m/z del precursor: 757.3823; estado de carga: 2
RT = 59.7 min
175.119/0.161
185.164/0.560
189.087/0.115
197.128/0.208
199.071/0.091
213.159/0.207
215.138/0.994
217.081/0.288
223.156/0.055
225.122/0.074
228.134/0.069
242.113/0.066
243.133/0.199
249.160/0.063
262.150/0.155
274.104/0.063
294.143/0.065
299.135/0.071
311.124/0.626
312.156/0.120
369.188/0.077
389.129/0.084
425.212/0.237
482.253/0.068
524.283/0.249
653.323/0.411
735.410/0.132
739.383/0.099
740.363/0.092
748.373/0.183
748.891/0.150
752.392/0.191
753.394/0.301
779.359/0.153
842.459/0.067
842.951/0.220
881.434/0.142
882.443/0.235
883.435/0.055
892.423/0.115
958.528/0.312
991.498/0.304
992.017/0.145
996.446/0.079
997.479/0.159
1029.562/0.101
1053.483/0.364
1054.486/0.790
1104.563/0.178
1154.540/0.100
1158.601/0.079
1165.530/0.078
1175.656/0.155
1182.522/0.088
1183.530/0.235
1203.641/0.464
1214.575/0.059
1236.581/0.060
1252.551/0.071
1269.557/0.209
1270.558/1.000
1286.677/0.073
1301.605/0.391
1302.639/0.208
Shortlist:
1. LVSGIQHPGSAGVYE | more likely than not
Neutral mass: 1512.750 Da
Ion assignments: a(2) 185.164, b(2) 213.159, int(AGV) 228.134, int(PGS) 242.113, y(2) 311.124, b(11)++ 524.283, b(7) 735.410, precursor-H2O++ 748.373, y(8) 779.359, b(12) 1104.563, a(13) 1175.656, b(13) 1203.641, y(12) 1214.575, y(13) 1301.605

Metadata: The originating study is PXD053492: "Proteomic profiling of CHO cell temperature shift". Material from Cricetulus griseus was analysed. Recorded for this sample: strain: CHO-K1 (monoclonal antibody producing); material: cells; medium: SFM-II; treatment: temperature shift to 31 °C. Enzymatic digestion was performed using trypsin. The peptide ions were fragmented by HCD; the mass spectrometer was Orbitrap Eclipse.